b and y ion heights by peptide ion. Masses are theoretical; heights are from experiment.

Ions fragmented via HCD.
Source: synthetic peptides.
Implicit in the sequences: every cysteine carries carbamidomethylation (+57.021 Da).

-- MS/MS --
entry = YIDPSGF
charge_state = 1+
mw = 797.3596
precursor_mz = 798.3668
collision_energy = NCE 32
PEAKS
166.086|9 <y1>, 277.155|9 <b2>, 310.140|20 <y3>, 392.182|14 <b3>, 407.193|100 <y4>,
489.234|6 <b4>, 522.219|31 <y5>

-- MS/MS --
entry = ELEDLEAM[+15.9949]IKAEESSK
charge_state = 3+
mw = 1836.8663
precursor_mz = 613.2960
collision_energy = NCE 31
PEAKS
147.113|9 <y1>, 234.145|8 <y2>, 243.134|27 <b2>, 321.177|15 <y3>, 372.177|1 <b3>,
389.701|2 <y7 2+>, 446.243|5 <y8 2+>, 450.219|9 <y4>, 487.203|2 <b4>, 519.760|14 <y9 2+>,
555.279|79 <y10 2+>, 619.800|100 <y11 2+>, 650.299|22 <y6>, 676.342|58 <y12 2+>, 733.856|86 <y13 2+>,
778.394|24 <y7>, 798.377|81 <y14 2+>, 854.919|3 <y15 2+>, 891.478|15 <y8>, 1038.514|5 <y9>,
1109.551|9 <y10>, 1238.593|2 <y11>

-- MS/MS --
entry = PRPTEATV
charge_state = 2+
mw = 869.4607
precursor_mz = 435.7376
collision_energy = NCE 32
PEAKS
118.086|38 <y1>, 219.134|42 <y2>, 226.634|1 <b4 2+>, 254.161|40 <b2>, 291.156|17 <b5 2+>,
326.674|23 <b6 2+>, 377.198|7 <b7 2+>, 452.262|10 <b4>, 581.304|85 <b5>, 617.314|2 <y6>,
652.341|100 <b6>, 753.389|30 <b7>, 773.415|2 <y7>

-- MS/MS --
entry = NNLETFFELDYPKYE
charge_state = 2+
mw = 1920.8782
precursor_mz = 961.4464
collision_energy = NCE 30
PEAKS
148.060|7 <y1>, 229.093|94 <b2>, 311.124|17 <y2>, 342.177|45 <b3>, 439.219|15 <y3>,
471.220|14 <b4>, 536.271|100 <y4>, 572.267|7 <b5>, 699.335|36 <y5>, 719.336|4 <b6>,
814.362|14 <y6>, 927.446|14 <y7>, 1056.488|18 <y8>, 1203.557|19 <y9>, 1350.625|15 <y10>,
1451.673|22 <y11>, 1580.716|13 <y12>, 1693.800|4 <y13>

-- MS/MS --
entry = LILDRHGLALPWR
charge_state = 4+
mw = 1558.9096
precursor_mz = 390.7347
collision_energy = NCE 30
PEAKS
175.119|26 <y1>, 227.175|13 <b2>, 229.629|31 <y3 2+>, 361.198|39 <y2>, 374.727|4 <b6 2+>,
403.238|47 <b7 2+>, 458.251|100 <y3>, 459.780|39 <b8 2+>, 495.298|30 <b9 2+>, 553.323|1 <y9 2+>,
571.335|3 <y4>, 610.836|3 <y10 2+>, 642.372|4 <y5>, 667.378|2 <y11 2+>, 748.446|2 <b6>,
805.468|10 <b7>, 918.552|2 <b8>, 989.589|3 <b9>

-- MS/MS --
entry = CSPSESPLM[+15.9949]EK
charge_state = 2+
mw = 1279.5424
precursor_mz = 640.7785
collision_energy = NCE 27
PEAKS
147.113|2 <y1>, 248.070|36 <b2>, 276.155|2 <y2>, 345.123|2 <b3>, 423.191|3 <y3>,
432.155|1 <b4>, 517.247|100 <y9 2+>, 560.763|6 <y10 2+>, 561.197|1 <b5>, 633.328|14 <y5>,
720.360|15 <y6>, 849.402|8 <y7>, 936.434|12 <y8>, 1033.487|61 <y9>, 1120.519|2 <y10>

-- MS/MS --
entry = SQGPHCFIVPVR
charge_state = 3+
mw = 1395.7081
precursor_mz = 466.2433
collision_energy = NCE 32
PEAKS
175.119|31 <y1>, 186.124|6 <y3 2+>, 216.098|21 <b2>, 274.187|3 <y2>, 334.134|2 <b6 2+>,
371.240|100 <y3>, 470.309|44 <y4>, 514.279|30 <y8 2+>, 562.805|4 <y9 2+>, 583.393|20 <y5>,
591.316|26 <y10 2+>, 667.262|2 <b6>, 730.461|28 <y6>, 814.330|17 <b7>, 890.492|36 <y7>,
927.414|12 <b8>, 1027.551|11 <y8>